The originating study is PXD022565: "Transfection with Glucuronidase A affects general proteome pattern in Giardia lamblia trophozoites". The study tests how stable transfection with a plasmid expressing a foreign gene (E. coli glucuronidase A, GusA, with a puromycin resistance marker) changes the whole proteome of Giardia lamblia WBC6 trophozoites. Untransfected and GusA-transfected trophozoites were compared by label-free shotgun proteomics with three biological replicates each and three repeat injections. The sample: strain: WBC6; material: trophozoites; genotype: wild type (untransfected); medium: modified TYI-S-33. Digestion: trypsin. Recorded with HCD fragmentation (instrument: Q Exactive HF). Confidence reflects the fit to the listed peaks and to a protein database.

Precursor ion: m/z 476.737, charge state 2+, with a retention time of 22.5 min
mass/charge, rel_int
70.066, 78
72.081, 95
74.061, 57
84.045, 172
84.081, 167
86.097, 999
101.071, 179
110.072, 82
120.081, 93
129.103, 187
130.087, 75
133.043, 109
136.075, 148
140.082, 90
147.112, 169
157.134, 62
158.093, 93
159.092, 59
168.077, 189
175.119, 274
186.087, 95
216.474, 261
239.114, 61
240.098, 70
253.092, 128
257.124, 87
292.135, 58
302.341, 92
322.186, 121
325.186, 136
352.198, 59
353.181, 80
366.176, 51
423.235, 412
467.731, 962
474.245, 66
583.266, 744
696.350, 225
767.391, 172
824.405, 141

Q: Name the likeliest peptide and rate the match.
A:
1) QGALC(cam)TFR | 99%

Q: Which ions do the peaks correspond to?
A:
175.119  y1
322.186  y2
423.235  y3
583.266  y4
292.135  y4^2+
696.350  y5
767.391  y6
824.405  y7
186.087  b2
257.124  b3
168.077  b2-H2O
239.114  b3-H2O
240.098  b3-NH3
352.198  b4-H2O
353.181  b4-NH3
101.071  a1
158.093  a2
467.731  parent-H2O^2+
74.061  immonium T
84.045  immonium Q-NH3
86.097  immonium L/I
120.081  immonium F
133.043  immonium C(cam)

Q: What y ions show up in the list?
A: y1, y2, y3, y4, y5, y6 and y7.

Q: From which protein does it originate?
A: Uncharacterized protein (QR46_0382, A0A132P013), residues 255 to 262.